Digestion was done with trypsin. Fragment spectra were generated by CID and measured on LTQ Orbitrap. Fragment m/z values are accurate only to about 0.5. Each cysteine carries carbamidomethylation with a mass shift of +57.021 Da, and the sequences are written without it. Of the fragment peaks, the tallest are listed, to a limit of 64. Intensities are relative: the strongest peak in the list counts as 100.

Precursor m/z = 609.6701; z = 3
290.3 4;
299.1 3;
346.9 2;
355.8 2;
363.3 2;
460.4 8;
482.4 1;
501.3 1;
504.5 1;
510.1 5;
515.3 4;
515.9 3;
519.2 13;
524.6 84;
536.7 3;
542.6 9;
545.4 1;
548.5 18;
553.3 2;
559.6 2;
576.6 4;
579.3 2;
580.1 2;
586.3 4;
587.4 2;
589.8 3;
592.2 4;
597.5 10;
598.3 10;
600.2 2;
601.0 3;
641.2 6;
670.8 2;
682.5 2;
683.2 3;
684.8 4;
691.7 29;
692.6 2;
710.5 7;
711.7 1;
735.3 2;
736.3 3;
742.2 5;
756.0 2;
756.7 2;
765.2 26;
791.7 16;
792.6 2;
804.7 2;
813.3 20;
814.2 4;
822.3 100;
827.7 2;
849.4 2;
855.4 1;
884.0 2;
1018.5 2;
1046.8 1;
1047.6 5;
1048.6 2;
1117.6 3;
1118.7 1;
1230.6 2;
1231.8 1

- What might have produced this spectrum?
  AINFTEDRAVLHTALR
P(correct): 0.99

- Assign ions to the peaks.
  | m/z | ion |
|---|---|
| 460.4 | y4 |
| 597.5 | y5 |
| 710.5 | y6 |
| 519.2 | y9(2+) |
| 576.6 | y10(2+) |
| 641.2 | y11(2+) |
| 691.7 | y12(2+) |
| 765.2 | y13(2+) |
| 822.3 | y14(2+) |
| 548.5 | y14(3+) |
| 1018.5 | b9 |
| 1117.6 | b10 |
| 559.6 | b10(2+) |
| 1230.6 | b11 |
| 813.3 | y14-H2O(2+) |
| 542.6 | y14-H2O(3+) |
| 791.7 | y7-H2O or b7 |
| 711.7 | y6+i |
| 1118.7 | b10+i |
| 1231.8 | b11+i |